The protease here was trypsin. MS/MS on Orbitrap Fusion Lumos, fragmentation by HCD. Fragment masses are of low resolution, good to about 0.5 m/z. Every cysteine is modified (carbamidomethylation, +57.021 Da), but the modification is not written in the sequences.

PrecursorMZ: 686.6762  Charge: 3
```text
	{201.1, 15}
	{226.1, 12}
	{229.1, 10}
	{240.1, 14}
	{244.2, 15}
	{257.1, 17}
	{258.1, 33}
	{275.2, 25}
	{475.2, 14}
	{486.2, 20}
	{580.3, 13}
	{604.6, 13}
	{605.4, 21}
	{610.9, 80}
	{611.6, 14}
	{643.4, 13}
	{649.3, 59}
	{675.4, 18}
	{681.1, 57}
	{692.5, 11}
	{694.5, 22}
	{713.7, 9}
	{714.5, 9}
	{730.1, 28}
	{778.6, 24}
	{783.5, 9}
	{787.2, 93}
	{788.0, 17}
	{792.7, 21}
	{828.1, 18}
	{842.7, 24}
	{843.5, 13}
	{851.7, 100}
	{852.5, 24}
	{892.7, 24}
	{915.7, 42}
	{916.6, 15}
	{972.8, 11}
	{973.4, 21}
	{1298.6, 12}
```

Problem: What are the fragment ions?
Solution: 275.2 [y2 +QK]; 475.2 [y4 +AE]; 675.4 [y6 +AE]; 580.3 [y10^2]; 694.5 [y12^2 +LD]; 730.1 [y13^2 +A]; 787.2 [y14^2 +N]; 851.7 [y15^2 +E]; 915.7 [y16^2 +K]; 610.9 [y16^3]; 973.4 [y17^2 +D]; 649.3 [y17^3]; 229.1 [b2 +LD]; 486.2 [b4 +KE]; 692.5 [b12^2]; 792.7 [b14^2 +AE]; 828.1 [b15^2 +A]; 892.7 [b16^2 +E]; 257.1 [y2-18]; 258.1 [y2-17]; 783.5 [b14-18^2]; 201.1 [a2]

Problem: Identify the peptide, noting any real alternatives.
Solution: LDKENALDRAEQAEAEQK (almost certain)

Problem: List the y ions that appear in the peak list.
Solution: y2, y4, y6, y10, y12, y13, y14, y15, y16 and y17.

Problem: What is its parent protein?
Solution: Tropomyosin alpha-3 chain (TPM3, P06753), residues 14 to 31.

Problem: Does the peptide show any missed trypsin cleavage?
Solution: The count is 2, after K3 and R9.